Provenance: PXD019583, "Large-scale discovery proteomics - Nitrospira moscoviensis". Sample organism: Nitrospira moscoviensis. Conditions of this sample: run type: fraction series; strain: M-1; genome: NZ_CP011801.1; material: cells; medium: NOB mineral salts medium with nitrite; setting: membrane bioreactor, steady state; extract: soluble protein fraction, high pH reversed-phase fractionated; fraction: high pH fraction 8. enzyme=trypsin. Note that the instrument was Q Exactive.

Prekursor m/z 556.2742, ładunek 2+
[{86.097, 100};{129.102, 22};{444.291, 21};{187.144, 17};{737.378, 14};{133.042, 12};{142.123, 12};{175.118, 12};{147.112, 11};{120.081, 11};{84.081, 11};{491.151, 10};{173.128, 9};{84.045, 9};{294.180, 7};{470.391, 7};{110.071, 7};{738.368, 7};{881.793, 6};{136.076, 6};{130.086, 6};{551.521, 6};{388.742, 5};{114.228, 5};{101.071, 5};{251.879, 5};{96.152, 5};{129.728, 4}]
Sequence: ITC[+57.0215]SQDLFK
Posterior probability: 0.90
Competing matches: none
Modifications: carbamidomethylation on C3
Formula: C48H78N12O16S
Calculated monoisotopic mass: 1110.5379 Da
Mass error: -3.7 ppm
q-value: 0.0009
From protein: MPN domain-containing protein (NITMOv2_2056, A0A0K2GC03)
Location: 110-118
Measured neutral mass: 1110.534 Da
Marked peaks: [(86.10, "immonium L/I"), (129.10, "y1-18"), (187.14, "a2"), (737.38, "y6"), (133.04, "immonium C(cam)"), (147.11, "y1"), (120.08, "immonium F"), (84.08, "immonium K-17"), (84.05, "immonium Q-17"), (294.18, "y2"), (130.09, "y1-17"), (101.07, "immonium Q")]